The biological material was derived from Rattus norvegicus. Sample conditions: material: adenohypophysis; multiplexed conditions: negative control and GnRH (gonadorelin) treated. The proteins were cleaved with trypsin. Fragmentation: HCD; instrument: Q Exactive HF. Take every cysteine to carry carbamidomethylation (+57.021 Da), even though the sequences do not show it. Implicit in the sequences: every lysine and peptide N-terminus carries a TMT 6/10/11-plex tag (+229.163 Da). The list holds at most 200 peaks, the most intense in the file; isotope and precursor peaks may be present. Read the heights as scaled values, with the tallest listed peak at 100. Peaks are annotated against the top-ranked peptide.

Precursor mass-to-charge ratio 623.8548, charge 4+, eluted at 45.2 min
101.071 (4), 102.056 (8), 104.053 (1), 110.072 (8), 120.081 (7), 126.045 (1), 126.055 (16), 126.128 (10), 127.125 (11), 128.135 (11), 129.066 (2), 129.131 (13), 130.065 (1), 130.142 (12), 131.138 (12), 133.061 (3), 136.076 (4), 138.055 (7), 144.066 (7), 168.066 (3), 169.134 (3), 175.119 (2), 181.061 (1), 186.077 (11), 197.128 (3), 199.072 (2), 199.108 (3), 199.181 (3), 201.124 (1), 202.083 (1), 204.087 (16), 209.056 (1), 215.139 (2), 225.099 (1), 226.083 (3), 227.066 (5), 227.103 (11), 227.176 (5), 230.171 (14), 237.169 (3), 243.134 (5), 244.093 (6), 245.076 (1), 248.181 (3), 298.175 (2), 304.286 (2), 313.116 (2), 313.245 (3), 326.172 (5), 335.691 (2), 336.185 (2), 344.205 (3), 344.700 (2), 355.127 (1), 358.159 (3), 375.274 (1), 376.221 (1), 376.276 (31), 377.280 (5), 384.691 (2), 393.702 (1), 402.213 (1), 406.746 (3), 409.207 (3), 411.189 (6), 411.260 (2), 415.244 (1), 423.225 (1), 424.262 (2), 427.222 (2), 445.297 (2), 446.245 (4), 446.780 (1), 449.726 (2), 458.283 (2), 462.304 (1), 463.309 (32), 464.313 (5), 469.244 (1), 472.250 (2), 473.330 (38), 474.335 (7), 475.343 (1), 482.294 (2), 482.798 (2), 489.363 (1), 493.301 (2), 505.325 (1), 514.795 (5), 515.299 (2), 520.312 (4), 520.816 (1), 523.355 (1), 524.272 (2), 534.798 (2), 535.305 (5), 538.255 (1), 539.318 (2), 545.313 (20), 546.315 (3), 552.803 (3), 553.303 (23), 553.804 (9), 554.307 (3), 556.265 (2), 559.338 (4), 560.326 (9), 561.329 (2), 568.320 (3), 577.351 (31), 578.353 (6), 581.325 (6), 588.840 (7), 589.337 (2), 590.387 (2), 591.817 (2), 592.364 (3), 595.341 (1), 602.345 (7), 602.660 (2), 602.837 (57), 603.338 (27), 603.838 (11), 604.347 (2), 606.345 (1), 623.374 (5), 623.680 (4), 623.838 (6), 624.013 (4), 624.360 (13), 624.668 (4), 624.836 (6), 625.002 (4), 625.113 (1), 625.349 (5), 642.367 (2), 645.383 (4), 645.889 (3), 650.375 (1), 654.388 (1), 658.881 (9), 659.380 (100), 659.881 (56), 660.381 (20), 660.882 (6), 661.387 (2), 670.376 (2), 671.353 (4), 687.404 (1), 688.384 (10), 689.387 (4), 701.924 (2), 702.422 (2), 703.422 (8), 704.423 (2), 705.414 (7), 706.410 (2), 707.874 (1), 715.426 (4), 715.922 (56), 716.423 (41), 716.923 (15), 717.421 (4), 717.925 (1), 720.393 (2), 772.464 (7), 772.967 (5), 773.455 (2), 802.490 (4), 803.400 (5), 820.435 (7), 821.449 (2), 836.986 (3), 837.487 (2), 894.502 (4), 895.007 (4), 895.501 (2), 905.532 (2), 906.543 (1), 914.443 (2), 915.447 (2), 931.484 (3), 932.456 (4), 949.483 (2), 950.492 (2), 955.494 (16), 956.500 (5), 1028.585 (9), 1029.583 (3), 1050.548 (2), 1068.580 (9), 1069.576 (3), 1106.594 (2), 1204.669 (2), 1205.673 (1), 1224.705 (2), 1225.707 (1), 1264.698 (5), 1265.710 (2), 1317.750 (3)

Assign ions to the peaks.
376.276: y1+ +K
463.309: y2+ +S
577.351: y3+ +N
705.414: y4+ +Q
820.435: y5+ +D
949.483: y6+ +E
424.262: b3++ +KME
553.303: b5++ +EE
1204.669: b6+ +V
602.837: b6++
1317.750: b7+ +L
659.380: b7++
715.922: b8++ +L
772.464: b9++ +L
836.986: b10++ +E
894.502: b11++ +D
445.297: y2-H2O+
559.338: y3-H2O+
560.326: y3-NH3+
687.404: y4-H2O+
688.384: y4-NH3+
344.205: y4-H2O++
402.213: y5-NH3++
932.456: y6-NH3+
650.375: b7-H2O++
1050.548: b14-NH3++
199.181: int LL-CO
202.083: int NS
215.139: int LE-CO
227.066: int ED-H2O
227.176: int LL
243.134: int LE
244.093: int DQ
245.076: int ED
358.159: int EEV
101.071: imm(Q)
102.056: imm(E)
104.053: imm(M)
230.171: cleaved tag
126.128: reporter
127.125: reporter
128.135: reporter
129.131: reporter
130.142: reporter
131.138: reporter
377.280: y1+ iso1
464.313: y2+ iso1
553.804: b5++ iso1
554.307: b5++ iso2
561.329: y3-NH3+ iso1
578.353: y3+ iso1
603.338: b6++ iso1
603.838: b6++ iso2
659.881: b7++ iso1
660.381: b7++ iso2
660.882: b7++ iso3
689.387: y4-NH3+ iso1
716.423: b8++ iso1
716.923: b8++ iso2
717.421: b8++ iso3
772.967: b9++ iso1
837.487: b10++ iso1
895.007: b11++ iso1
895.501: b11++ iso2
950.492: y6+ iso1
1205.673: b6+ iso1

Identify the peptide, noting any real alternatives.
KMEEEVLLLEDQNSK (99%)

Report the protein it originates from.
Myosin-10 (Myh10, Q9JLT0), residues 982 to 996.

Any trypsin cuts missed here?
1 in total, after K1.